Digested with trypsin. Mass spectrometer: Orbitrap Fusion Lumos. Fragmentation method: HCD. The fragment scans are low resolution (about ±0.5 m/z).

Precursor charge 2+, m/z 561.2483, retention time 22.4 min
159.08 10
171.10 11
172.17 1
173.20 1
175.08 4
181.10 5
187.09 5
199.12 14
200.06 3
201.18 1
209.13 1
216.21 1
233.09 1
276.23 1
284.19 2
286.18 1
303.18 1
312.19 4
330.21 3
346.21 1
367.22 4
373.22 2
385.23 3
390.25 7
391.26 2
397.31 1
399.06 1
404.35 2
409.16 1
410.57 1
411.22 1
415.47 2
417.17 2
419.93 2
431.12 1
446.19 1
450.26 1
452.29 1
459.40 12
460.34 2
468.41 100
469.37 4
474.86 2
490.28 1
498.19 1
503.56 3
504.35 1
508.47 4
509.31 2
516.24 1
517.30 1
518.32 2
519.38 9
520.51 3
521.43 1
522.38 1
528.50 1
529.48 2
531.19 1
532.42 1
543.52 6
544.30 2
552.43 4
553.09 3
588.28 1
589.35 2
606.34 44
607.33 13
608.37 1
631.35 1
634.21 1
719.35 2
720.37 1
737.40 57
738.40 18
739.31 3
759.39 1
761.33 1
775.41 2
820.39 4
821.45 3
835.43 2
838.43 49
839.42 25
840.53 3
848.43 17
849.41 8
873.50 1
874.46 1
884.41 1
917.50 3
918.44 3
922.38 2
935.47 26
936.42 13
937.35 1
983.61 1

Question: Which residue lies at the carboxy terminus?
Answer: Arginine, written R.

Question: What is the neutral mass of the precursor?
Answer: 1120.482 Da, which is the difference m/z − 1.00728 multiplied by 2.

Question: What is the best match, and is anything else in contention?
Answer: DAPTMSESQR
P(correct): 99%

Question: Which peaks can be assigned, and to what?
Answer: a2 159.08; y1 175.08; b2 187.09; b4-18 367.22; y3-17 373.22; b4 385.23; y3 390.25; y3+i 391.26; y8-18(2+) 459.40; y8(2+) 468.41; y4 519.38; y4+i 520.51; prec-18(2+) 552.43; y5 606.34; y5+i 607.33; y6 737.40; y6+i 738.40; y7-18 820.39; y7 838.43; y7+i 839.42; y8-18 917.50; y8-17 918.44; y8 935.47; y8+i 936.42